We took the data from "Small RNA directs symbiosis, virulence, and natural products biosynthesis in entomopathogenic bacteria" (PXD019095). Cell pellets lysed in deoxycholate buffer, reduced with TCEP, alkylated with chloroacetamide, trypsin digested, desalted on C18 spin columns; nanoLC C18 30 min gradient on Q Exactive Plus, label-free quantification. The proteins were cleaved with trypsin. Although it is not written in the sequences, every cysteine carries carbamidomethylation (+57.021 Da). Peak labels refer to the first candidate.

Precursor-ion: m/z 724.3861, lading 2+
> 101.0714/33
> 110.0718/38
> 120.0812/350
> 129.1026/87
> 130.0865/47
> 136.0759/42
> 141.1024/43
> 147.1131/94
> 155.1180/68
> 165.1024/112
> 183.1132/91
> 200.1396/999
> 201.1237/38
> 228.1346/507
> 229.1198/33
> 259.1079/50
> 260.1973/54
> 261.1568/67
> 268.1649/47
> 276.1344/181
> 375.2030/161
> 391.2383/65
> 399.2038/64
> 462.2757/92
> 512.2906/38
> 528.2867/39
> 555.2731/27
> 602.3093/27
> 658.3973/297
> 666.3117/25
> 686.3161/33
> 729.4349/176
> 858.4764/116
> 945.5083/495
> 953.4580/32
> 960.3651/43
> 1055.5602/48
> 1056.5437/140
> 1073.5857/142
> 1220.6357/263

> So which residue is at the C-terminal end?
Lysine, K.

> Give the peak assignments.
101.0714 = Imm-Q | 120.0812 = Imm-F | 129.1026 = y1-H2O | 130.0865 = y1-NH3 | 147.1131 = y1 | 200.1396 = a2 | 228.1346 = b2 | 260.1973 = y2 | 261.1568 = int(IF) | 268.1649 = int(APV) | 276.1344 = int(FQ) | 375.2030 = b3 | 391.2383 = y3 | 399.2038 = int(PVAM) | 462.2757 = y4 | 512.2906 = int(PVAML) | 528.2867 = y10-H2O²⁺ | 602.3093 = y11-NH3²⁺ | 658.3973 = y6 | 729.4349 = y7 | 858.4764 = y8 | 945.5083 = y9 | 1055.5602 = y10-H2O | 1056.5437 = y10-NH3 | 1220.6357 = y11

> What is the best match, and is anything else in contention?
#1 NIFQSEAPVAMLK (0.99)

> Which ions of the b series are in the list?
b2 and b3.

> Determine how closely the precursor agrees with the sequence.
The calculated m/z equals 724.3843; accordingly, the error equals +2.5 ppm.